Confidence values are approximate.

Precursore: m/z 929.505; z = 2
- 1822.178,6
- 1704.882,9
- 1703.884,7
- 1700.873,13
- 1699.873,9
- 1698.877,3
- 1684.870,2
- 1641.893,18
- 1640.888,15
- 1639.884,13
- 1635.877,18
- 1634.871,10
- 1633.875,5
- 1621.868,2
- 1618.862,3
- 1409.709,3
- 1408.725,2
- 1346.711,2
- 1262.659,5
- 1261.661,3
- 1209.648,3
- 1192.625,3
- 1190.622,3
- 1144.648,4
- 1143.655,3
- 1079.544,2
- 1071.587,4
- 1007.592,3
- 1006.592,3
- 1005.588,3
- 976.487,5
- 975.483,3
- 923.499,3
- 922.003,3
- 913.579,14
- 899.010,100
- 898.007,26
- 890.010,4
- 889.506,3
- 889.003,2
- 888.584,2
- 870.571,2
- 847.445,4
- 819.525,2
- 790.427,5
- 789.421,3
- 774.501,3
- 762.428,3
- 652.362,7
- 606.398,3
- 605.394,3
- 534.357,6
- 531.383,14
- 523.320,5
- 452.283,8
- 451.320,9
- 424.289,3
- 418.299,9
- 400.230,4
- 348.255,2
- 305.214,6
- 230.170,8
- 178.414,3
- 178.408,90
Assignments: 451.32 (y1); 452.28 (b1); 523.32 (b2); 652.36 (b3); 789.42 (b4); 975.48 (b6); 534.36 (y2-CH4SO); 605.39 (y3-CH4SO); 819.53 (y5-CH4SO); 1005.59 (y7-CH4SO); 424.29 (a1); 305.21 (tag ion); 1006.59 (y7-CH4SO 13C); 1007.59 (y7-CH4SO 13C2)
Proposed peptide: (+304.21)-FAEHGETLAM(+15.99)K(+304.21)
Est. probability: 90%
Chemical formula: C70[13C]14H134N16[15N]4O24S; Backbone bonds with an ion: 6 of 10; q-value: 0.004; Residues whose order the peaks leave open: G5-E6, T7-M10

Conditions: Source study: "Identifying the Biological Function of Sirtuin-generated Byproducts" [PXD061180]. Origin (species): Homo sapiens. Sample conditions: strain: HCT116; material: cell lysate; extract: soluble fraction after 48-58 °C heat gradient; multiplexed treatments: water control, O-acetyl-ADP-ribose, ADP-ribose, nicotinamide, NAD, AMP (1 mM each). The sample was digested using trypsin. Measured on Orbitrap Fusion Lumos (HCD).